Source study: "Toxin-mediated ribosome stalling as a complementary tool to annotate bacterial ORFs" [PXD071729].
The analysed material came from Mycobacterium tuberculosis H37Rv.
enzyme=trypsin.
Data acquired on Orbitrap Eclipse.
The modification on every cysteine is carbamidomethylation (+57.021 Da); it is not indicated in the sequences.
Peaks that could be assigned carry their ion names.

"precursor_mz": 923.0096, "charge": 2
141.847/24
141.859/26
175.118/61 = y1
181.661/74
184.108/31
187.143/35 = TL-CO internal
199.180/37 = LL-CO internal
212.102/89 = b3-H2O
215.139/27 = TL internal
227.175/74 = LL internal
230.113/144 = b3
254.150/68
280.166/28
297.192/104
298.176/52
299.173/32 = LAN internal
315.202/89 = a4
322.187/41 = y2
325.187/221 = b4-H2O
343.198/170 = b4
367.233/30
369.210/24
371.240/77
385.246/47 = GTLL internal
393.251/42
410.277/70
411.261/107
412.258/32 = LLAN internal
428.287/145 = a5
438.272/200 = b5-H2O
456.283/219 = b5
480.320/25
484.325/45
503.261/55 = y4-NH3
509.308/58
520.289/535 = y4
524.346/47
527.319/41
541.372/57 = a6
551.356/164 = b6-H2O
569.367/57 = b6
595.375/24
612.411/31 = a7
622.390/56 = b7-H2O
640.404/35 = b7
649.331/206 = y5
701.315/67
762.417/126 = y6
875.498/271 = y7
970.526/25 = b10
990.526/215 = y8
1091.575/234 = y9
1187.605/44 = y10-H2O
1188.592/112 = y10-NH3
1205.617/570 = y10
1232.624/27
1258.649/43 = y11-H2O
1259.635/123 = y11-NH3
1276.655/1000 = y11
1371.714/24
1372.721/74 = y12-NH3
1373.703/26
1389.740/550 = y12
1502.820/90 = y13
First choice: AGTLLLANTDLLEPTFR (secure, 99%)
Modifications: none | Theoretical neutral mass: 1844.0044 Da | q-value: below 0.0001 | Species: Mycobacterium tuberculosis